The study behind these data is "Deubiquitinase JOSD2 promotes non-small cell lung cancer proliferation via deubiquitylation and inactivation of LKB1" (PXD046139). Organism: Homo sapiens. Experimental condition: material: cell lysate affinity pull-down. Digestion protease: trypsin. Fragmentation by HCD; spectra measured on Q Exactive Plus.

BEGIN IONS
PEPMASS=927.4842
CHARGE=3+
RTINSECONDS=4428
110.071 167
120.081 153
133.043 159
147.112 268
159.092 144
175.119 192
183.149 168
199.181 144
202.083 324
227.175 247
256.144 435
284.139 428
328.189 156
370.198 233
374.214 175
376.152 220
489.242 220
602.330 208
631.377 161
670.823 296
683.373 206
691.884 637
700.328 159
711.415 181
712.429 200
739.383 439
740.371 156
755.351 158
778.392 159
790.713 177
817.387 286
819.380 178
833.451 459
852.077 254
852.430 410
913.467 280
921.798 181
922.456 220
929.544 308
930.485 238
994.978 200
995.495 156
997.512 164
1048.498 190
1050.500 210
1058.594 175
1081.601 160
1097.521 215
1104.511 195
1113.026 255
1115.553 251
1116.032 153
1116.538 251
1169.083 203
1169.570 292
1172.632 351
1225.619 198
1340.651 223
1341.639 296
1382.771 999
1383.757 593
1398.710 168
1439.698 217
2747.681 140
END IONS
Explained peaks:
mz,ion
133.043,imm(C(cam))
147.112,y1
159.092,imm(W)
202.083,b2
631.377,y6
683.373,y13-NH3 2+
691.884,y13 2+
712.429,y7-H2O
817.387,b7
833.451,y15 2+
921.798,precursor-NH3 3+
929.544,y9
930.485,b8
1058.594,y10
1115.553,b10
1172.632,y11
1382.771,y13
1398.710,b12
Ranking:
1. SNITQC[Carbamidomethyl]LLGQPWPLNEAQVQASVVK (prob. 0.90)
Elemental formula: C122H198N34O38S
Matched intensity: 34%
Cleavages seen: 10 of 24
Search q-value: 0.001
Protein: Treacle protein (TCOF1, Q13428)
Location: 1293-1317
Precursor neutral mass: 2779.431 Da
Order not shown by the fragments: S1-N2, I3-L7, G9-Q10, P11-W12, P13-L14, A17-V19, Q20-V24